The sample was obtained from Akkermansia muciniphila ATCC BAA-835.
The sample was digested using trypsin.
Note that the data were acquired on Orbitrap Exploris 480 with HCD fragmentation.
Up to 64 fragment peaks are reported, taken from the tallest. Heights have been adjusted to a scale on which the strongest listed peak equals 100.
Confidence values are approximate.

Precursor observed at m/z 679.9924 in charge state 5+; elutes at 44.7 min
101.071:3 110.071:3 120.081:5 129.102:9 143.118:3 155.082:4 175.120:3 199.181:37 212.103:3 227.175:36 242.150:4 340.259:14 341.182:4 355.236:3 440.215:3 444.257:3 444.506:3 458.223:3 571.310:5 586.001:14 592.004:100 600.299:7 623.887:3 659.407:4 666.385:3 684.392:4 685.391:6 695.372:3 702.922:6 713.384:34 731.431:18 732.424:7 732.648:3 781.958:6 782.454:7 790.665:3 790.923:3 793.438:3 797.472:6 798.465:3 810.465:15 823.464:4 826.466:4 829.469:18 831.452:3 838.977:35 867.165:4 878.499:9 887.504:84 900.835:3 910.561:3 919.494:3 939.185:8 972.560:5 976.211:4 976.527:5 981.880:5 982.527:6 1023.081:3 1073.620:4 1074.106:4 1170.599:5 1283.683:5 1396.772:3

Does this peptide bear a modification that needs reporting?
No reportable modification.

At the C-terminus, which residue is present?
Residue: arginine (R).

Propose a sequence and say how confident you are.
ILLLQDTLPDKTTGLPGGTGSAIARELLTKFR
Probability: 99%

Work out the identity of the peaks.
592.004 y17+++ | 887.504 y17++ | 199.181 a2+ | 227.175 b2+ | 838.977 y16++ | 829.469 y24+++ | 731.431 y13++ | 810.465 y15++ | 340.259 b3+ | 878.499 y17-H2O++ | 939.185 y27+++ | 600.299 int(PDKTTG) | 782.454 y14++ M+1 | 702.922 y12++ | 781.958 y14++ | 797.472 b7+ | 120.081 immonium F | 972.560 y19++ | 981.880 y28+++ | 341.182 int(PDK) | 242.150 int(LQ) | 1073.620 y21++ | 155.082 int(PG) | 659.407 y11++ | 867.165 y25+++ | 1023.081 y20++ | 458.223 int(LQDT) | 212.103 int(PGG) | 910.561 b8+ | 623.887 y10++ | 101.071 immonium Q | 900.835 y26+++ | 175.120 y1+ | 355.236 int(LLQ)

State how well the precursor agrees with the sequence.
Compared with the calculated m/z (679.9910), the error amounts to +2.0 ppm.

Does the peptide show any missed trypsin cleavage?
Missed cleavages: 3; C-terminal to K11, R25 and K30.

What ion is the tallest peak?
That's y17+++ at m/z 592.004, in other words the last 17 residues (PGGTGSAIARELLTKFR), charge 3+.

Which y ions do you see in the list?
y1, y10, y11, y12, y13, y14, y15, y16, y17, y19, y20, y21, y24, y25, y26, y27 and y28.